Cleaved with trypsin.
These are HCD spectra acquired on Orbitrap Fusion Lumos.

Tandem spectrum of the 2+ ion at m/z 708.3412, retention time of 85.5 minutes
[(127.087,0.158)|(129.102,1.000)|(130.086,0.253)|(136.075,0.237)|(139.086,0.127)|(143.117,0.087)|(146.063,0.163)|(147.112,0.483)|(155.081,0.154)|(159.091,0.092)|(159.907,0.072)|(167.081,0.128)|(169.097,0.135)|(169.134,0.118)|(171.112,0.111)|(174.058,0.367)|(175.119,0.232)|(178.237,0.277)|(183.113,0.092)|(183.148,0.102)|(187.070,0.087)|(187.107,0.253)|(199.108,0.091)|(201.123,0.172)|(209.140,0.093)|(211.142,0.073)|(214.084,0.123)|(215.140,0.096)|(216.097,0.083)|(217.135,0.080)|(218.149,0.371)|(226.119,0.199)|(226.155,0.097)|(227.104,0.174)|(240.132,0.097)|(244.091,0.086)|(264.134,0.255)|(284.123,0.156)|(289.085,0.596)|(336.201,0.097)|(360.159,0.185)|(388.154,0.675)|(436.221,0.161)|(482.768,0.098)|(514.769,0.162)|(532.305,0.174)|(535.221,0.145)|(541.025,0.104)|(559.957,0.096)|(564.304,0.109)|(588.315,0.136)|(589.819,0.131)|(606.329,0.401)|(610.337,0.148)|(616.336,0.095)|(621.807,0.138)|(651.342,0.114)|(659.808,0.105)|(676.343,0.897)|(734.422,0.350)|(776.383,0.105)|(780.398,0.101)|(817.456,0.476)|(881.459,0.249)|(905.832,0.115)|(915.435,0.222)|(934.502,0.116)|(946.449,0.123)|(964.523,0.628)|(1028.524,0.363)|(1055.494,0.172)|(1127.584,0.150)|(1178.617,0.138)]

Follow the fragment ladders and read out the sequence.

Given a precursor m/z of 708.3412 and a charge of 2+, the neutral mass equals 1414.668 Da.

Series: y; read from: C-terminus; start: water plus a proton (19.018):
y1 147.112: +128.094 = K
y2 218.149: +71.037 = A
y4 436.221: +218.072 = possibly A + M(+15.99), or M + S
y6 606.329: +170.108 = possibly A + V, or G + L/I
y7 734.422: +128.093 = K
y8 881.459: +147.037 = M(+15.99)
y9 1028.524: +147.065 = F
y10 1127.584: +99.060 = V
MH+ - last y ion: 288.09 = possibly C(+57.02) + Q

b series from the N-terminal end, starting value H+ (1.007):
b1 174.058: +173.051 = M with the terminal +42.01
b2 289.085: +115.027 = D
b3 388.154: +99.069 = V
b4 535.221: +147.067 = F

So far the sequence reads [Acetyl]-MDVFM[Oxidation]K<gap 170.108><gap 218.072>AK, with masses in place of the unread parts.

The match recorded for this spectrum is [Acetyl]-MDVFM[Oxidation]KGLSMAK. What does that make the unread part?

170.108 Da is GL, whose residues add up to 170.106.
218.072 Da is SM, whose residues add up to 218.073.
Whole peptide: calculated 1414.666 Da, measured 1414.668.

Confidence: 0.99
Matched peaks:
147.112  y1 +K
218.149  y2 +A
436.221  y4 +SM
606.329  y6 +GL
734.422  y7 +K
881.459  y8 +M[Oxidation]
1028.524  y9 +F
514.769  y9^2
1127.584  y10 +V
564.304  y10^2
621.807  y11^2 +D
174.058  b1 +[Acetyl]-M
289.085  b2 +D
388.154  b3 +V
535.221  b4 +F
129.102  y1-H2O
130.086  y1-NH3
201.123  y2-NH3
588.315  y6-H2O
817.456  y8-CH4SO
964.523  y9-CH4SO
482.768  y9-CH4SO^2
1178.617  y11-CH4SO
589.819  y11-CH4SO^2
146.063  a1
360.159  a3
676.343  precursor-CH4SO^2